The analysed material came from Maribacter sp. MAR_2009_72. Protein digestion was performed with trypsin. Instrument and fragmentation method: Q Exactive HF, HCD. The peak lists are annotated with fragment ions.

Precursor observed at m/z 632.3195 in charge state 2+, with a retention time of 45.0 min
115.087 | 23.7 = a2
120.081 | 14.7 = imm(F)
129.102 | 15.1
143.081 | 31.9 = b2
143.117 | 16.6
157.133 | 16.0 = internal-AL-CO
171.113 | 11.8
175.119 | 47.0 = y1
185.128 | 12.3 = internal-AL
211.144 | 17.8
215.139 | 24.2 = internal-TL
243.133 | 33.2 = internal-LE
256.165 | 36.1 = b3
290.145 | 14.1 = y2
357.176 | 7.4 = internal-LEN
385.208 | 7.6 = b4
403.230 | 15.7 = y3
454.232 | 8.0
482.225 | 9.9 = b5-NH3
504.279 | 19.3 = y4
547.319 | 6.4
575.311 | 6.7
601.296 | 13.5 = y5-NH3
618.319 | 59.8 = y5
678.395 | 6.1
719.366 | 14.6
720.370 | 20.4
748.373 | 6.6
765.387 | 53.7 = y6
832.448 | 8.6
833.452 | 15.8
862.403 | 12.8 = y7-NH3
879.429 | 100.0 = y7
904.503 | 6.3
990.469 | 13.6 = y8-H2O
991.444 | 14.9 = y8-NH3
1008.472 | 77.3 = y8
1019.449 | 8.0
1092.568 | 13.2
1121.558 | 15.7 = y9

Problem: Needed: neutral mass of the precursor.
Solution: A neutral mass of 1262.624 Da follows from (m/z − 1.00728) × 2.

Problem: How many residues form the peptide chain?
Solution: Residue count: 11.

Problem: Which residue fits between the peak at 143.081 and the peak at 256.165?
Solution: The two peaks differ by 113.084; this matches leucine or isoleucine (L/I), residue mass 113.084.

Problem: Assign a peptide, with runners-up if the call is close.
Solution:
1. AALENFNTLDR (very high)